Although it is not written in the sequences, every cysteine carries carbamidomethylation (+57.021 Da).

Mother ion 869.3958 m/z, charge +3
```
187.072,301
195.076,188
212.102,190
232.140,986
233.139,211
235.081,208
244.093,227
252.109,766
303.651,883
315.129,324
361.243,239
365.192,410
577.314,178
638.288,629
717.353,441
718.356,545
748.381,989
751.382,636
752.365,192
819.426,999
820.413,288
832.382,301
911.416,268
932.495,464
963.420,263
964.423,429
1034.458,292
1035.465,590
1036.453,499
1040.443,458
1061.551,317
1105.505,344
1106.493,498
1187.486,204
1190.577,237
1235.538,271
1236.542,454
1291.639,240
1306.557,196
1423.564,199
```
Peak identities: 819.426 (y8), 748.381 (y7), 252.109 (b2), 751.382 (b7), 638.288 (b6), 932.495 (y9), 1040.443 (b9), 365.192 (b3), 1061.551 (y10), 911.416 (b8), 1291.639 (y12), 361.243 (y3), 1190.577 (y11), 235.081 (b2-NH3), 1187.486 (b10), 577.314 (y5)
Candidate: NHLSGEICEM[Oxidation]QTEELAGNSETLK [99%]
Modified residues: oxidation on M10 | Elemental formula: C105H172N30O43S2 | Calculated mass: 2605.1636 Da | Share of listed intensity explained: 44% | Bond coverage: 15 of 22 | Protein's organism: Homo sapiens | Observed mass: 2605.166 Da | Residues the ladder does not order: N1-H2, S4-E6, G17-N18, S19-E20, T21-K23
Probably co-isolated: DAQDAEAAMDGAELDGR [z=2] - 187.072 (b2), 232.140 (y2), 315.129 (b3), 717.353 (y7), 832.382 (y8), 963.420 (y9), 1034.458 (y10)

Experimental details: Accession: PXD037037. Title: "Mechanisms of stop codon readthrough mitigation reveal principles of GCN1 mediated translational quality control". The study's record names Caenorhabditis elegans and Homo sapiens. The protein sample was treated with trypsin for digestion. Setup: Q Exactive HF, HCD.